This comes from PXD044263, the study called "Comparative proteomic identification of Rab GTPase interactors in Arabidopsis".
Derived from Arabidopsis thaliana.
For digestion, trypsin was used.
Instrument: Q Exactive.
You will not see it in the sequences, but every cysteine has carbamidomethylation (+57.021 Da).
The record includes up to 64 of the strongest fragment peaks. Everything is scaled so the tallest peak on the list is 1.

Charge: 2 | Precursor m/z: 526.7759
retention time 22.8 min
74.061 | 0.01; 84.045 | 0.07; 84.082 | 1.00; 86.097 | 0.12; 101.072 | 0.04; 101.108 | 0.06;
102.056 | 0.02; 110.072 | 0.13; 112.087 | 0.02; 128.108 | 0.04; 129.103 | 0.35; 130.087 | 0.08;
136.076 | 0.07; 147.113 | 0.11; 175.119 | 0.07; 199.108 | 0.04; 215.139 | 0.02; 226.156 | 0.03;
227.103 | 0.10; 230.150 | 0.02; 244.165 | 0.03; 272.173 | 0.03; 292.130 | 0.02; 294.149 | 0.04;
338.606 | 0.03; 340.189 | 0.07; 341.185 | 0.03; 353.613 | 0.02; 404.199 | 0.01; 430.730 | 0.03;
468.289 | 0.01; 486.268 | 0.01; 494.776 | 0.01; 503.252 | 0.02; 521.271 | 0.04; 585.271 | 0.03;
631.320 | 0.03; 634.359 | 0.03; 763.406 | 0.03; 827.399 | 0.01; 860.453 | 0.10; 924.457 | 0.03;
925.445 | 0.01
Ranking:
1. KPEIYQM[Oxidation]K, high
Calculated mass: 1051.5372 Da
Precursor error: +0.0 ppm
Bonds covered: 5 of 7
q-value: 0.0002
Observed mass: 1051.537 Da
Residues the ladder does not order: E3-I4, Y5-Q6
Interpreted peaks: 147.113 (y1), 294.149 (y2), 585.271 (y4), 827.399 (y6), 924.457 (y7), 226.156 (b2), 129.103 (y1-H2O), 130.087 (y1-NH3), 230.150 (y2-CH4SO), 404.199 (y3-H2O), 521.271 (y4-CH4SO), 634.359 (y5-CH4SO), 763.406 (y6-CH4SO), 860.453 (y7-CH4SO), 101.108 (a1), 494.776 (prec-CH4SO++), 84.045 (immonium E-H2O), 84.082 (immonium K-NH3), 86.097 (immonium L/I), 101.072 (immonium Q), 102.056 (immonium E), 136.076 (immonium Y)